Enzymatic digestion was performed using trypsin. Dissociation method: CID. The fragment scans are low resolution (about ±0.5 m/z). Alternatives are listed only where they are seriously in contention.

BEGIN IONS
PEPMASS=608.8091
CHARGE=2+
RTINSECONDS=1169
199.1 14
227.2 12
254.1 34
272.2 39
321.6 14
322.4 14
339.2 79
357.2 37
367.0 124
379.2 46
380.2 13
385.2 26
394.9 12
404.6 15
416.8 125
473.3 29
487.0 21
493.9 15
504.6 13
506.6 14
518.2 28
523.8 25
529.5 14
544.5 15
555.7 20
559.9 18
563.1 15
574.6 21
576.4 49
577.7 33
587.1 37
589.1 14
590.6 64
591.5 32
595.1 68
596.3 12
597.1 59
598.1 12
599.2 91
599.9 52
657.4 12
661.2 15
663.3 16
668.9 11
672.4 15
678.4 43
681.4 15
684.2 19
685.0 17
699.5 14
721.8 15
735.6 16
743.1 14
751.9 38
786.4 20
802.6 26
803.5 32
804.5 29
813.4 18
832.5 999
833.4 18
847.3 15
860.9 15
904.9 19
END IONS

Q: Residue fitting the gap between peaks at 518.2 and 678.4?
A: Observed difference: 160.2. Matching residue: cysteine (C) with carbamidomethylation. Residue mass: 160.0.

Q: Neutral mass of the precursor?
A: From (m/z − 1.00728) × 2 we get 1215.604 Da.

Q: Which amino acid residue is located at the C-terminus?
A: Arginine, R.

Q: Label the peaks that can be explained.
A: {"y5": 518.2, "y6": 678.4, "y8": 832.5, "y8^2": 416.8, "y9^2": 473.3, "y10^2": 523.8, "b3": 272.2, "b4": 385.2, "b3-H2O": 254.1, "b4-H2O": 367.0, "a4": 357.2, "precursor-H2O^2": 599.9, "y8 M+1": 833.4}

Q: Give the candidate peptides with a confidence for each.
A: LGTIPGC[Carbamidomethyl]GGTQR
Reliability: 99%

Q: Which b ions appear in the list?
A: b3 and b4.